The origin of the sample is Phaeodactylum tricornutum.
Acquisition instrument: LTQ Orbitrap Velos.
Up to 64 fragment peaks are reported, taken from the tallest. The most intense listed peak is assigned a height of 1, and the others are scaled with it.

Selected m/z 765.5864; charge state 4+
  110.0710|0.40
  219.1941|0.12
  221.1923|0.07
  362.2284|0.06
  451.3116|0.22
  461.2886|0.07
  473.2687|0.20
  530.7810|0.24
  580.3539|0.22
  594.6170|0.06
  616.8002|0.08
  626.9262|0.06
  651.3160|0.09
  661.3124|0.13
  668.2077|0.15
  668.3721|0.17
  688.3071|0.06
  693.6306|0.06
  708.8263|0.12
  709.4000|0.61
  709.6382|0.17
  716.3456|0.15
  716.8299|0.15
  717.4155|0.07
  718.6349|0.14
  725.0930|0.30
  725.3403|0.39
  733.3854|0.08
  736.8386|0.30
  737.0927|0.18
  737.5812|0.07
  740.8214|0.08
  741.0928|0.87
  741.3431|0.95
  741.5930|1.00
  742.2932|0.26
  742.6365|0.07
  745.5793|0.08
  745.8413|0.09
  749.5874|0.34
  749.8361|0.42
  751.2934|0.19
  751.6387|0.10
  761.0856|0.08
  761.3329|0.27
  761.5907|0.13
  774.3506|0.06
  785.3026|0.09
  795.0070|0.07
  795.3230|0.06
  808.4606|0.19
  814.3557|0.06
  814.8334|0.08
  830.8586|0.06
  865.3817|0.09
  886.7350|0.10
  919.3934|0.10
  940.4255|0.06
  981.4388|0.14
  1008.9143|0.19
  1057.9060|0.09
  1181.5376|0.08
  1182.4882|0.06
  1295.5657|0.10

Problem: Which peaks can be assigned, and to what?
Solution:
y1 +K(+304.21)	451.3116
y2 +E	580.3539
y3 +E	709.4000
y4 +V	808.4606
y5²⁺ +H	473.2687
y6²⁺ +D	530.7810
y8²⁺ +GD	616.8002
y11²⁺ +LDS(+79.97)	814.3557
y13³⁺ +NH	626.9262
y15³⁺ +AE	693.6306
b1 +(+304.21)-G	362.2284
b2 +V	461.2886
b6	981.4388
b8 +AE	1181.5376
b9 +N	1295.5657
b10²⁺ +H	716.8299
b12²⁺ +LD	830.8586
b16²⁺	1057.9060
b17³⁺ +H	751.2934
y9-H3PO4²⁺	651.3160
y10-H3PO4²⁺	708.8263
b13-H3PO4²⁺	865.3817
b16-H3PO4²⁺	1008.9143
parent-H3PO4⁴⁺	741.0928
parent-CH4SO⁴⁺	749.5874
parent-H2O⁴⁺	761.0856
parent-NH3⁴⁺	761.3329
imm H	110.0710
parent-H3PO4⁴⁺+i	741.3431
parent-H3PO4⁴⁺+2i	741.5930
parent-CH4SO⁴⁺+i	749.8361
b17³⁺+i	751.6387
parent-NH3⁴⁺+i	761.5907

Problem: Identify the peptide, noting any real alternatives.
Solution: (+304.21)-GVM(+15.99)EEDAENHLDS(+79.97)GDDHVEEK(+304.21)
Confidence in the match: near certain

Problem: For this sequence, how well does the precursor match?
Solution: Theory gives m/z 765.5904; the error is then -5.2 ppm.

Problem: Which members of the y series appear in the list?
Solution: y1, y2, y3, y4, y5, y6, y8, y11, y13 and y15.

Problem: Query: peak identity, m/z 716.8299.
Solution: The annotation at m/z 716.8299 is b10²⁺, which stands for the first 10 residues (GVMEEDAENH), charge 2+.